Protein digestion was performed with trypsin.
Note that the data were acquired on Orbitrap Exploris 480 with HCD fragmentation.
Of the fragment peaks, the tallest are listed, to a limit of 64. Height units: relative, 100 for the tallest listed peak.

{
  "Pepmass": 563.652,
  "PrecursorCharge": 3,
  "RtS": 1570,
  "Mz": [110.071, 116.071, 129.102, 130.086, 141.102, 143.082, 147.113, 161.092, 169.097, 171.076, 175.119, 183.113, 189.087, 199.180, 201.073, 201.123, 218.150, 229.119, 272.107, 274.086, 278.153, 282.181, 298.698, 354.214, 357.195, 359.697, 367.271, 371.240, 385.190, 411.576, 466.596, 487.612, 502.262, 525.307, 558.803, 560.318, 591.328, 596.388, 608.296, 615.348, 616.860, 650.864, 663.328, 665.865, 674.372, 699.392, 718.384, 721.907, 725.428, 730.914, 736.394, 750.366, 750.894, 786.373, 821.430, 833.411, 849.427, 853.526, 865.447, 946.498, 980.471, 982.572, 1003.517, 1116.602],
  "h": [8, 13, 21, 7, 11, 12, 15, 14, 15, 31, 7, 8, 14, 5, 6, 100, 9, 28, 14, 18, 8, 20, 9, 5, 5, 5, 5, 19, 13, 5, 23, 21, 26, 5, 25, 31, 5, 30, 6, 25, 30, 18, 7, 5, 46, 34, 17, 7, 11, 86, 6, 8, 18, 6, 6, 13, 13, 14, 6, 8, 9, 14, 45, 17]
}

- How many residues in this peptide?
  Its length is 14 residues.

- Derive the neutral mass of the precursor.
  M = (m/z − 1.00728) × 3 = 1687.934 Da.

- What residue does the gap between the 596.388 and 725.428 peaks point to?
  Delta = 129.040; match: glutamate (E) (residue mass 129.043).

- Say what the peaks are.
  {"y1 +R": 175.12, "y3 +PV": 371.24, "y5 +PK": 596.39, "y5²⁺": 298.70, "y6 +E": 725.43, "y7 +K": 853.53, "y8 +E": 982.57, "y9²⁺ +H": 560.32, "y10²⁺ +L": 616.86, "y11²⁺ +D": 674.37, "y12²⁺ +L": 730.91, "y12³⁺": 487.61, "y13³⁺ +I": 525.31, "b2 +DI": 229.12, "y3-NH3": 354.21, "y11-NH3²⁺": 665.87, "y12-H2O²⁺": 721.91, "b8-H2O": 946.50, "a2": 201.12, "immonium H": 110.07}

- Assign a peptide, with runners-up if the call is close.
  DILDLHEKEPKPVR (confidence 99%)